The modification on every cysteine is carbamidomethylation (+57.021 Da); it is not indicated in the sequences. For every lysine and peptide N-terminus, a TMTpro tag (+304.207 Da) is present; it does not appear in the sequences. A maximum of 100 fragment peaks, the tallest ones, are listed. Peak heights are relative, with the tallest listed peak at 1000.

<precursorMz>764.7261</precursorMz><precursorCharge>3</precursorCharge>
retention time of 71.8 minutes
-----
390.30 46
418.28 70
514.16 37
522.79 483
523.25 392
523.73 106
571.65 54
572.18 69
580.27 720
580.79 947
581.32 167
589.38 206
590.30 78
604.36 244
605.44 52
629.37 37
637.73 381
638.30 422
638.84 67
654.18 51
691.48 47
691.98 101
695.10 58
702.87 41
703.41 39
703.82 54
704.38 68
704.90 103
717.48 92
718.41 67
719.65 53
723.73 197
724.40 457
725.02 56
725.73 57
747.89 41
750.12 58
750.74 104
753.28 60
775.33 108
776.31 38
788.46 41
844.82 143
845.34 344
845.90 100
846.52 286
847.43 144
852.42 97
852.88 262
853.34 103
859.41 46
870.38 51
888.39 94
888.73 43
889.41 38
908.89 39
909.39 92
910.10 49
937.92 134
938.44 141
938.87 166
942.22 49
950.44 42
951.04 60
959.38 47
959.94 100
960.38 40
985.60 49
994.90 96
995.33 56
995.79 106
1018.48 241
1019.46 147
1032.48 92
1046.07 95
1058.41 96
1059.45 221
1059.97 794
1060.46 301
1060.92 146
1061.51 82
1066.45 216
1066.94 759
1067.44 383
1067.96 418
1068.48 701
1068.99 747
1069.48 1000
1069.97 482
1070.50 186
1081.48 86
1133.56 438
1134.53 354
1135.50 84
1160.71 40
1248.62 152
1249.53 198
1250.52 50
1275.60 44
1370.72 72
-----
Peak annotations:
  589.38 y5
  775.33 y7
  888.39 y8
  522.79 y9^2
  580.79 y10^2
  638.30 y11^2
  723.73 y13^2
  845.34 y15^2
  938.44 y17^2
  418.28 b1
  604.36 b3
  717.48 b4
  1018.48 b7
  1133.56 b8
  1248.62 b9
  702.87 b10^2
  852.88 b13^2
  959.94 b15^2
  994.90 b16^2
  1059.97 b17^2
  870.38 y8-18
  390.30 a1
  909.39 y16^2 or b14^2
  590.30 y5+i
  605.44 b3+i
  776.31 y7+i
  1019.46 b7+i
  1134.53 b8+i
Peptide: LGELEGDDDRLGELTAER
Confidence: 0.99
Molecular formula: C89[13C]7H159N25[15N]2O37 | Precursor error: -0.0 ppm | Matched intensity: 35% | Backbone bonds with an ion: 13 of 17 | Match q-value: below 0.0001 | Protein's organism: Streptomyces formicae | Neutral mass: 2291.156 Da

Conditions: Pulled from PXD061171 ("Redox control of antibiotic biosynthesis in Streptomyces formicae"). The biological source of the sample is Streptomyces formicae. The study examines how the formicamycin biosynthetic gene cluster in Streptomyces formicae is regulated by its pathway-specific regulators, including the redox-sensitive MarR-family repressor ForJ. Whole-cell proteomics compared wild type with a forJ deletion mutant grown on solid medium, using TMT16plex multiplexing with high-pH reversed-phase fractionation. Recorded for this sample: material: whole-cell biomass; medium: SFM agar; time: 5 days growth. enzyme=trypsin. The instrument was Orbitrap Eclipse, and the fragmentation method was CID. Low-resolution MS/MS; allow 0.5 m/z on fragment masses.